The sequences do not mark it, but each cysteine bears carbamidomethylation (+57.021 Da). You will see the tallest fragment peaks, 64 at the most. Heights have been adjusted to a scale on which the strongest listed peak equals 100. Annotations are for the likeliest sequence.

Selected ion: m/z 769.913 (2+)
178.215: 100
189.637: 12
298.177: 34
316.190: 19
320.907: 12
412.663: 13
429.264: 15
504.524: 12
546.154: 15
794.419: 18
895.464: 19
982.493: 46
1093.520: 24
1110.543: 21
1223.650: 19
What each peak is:
ion	m/z
y6+	794.42
y7+ +T	895.46
y8+ +S	982.49
y9+ +Q	1110.54
y10+ +L	1223.65
b3+ +TTI	316.19
b4+ +L	429.26
y9-NH3+	1093.52
b3-H2O+	298.18
First choice: TTILQSTGK(+114.04)NFSK (confidence 85%)
Formula: C66H111N19O23; Share of listed intensity explained: 57%; Protein's organism: Homo sapiens; Observed mass: 1537.811 Da; Order not fixed by the main ion series: T1-I3, G8-K13

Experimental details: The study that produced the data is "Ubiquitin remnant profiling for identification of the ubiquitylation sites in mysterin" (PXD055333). In terms of species, the sample is from Homo sapiens. Sample conditions: strain: HEK293T; material: cells; extract: K-ε-GG ubiquitin remnant peptide enrichment. Cleaved with trypsin. Acquisition: HCD on Orbitrap Fusion Lumos.